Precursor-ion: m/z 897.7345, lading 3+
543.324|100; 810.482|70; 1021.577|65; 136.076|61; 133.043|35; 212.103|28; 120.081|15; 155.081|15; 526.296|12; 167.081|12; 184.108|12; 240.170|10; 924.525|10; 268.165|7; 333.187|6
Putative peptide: WDGQTAIC[Carbamidomethyl]DDGAGYC[Carbamidomethyl]PNPGIPIGTR (confidence 60%)
Neutral mass: 2690.182 Da
Fragment assignments:
| m/z | ion |
|---|---|
| 133.043 | Imm-C(cam) |
| 136.076 | Imm-Y |
| 155.081 | int(PG) |
| 184.108 | int(PN-CO) |
| 212.103 | int(PN) |
| 268.165 | int(PGI) |
| 333.187 | y3 |
| 526.296 | y5-NH3 |
| 543.324 | y5 |
| 810.482 | y8 |
| 924.525 | y9 |
| 1021.577 | y10 |

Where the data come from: The sample originates from Rattus norvegicus. The study defines the protein composition of scent marks deposited by female rats and compares it with voided urine and clitoral gland extracts to identify the tissue origin of scent proteins. Samples come from Brown Norway and Wistar Han laboratory females and from wild-caught females, and were analysed by label-free quantitative proteomics. The sample: method: nanoLC-MS/MS, data-dependent acquisition, label-free. For digestion, trypsin was used.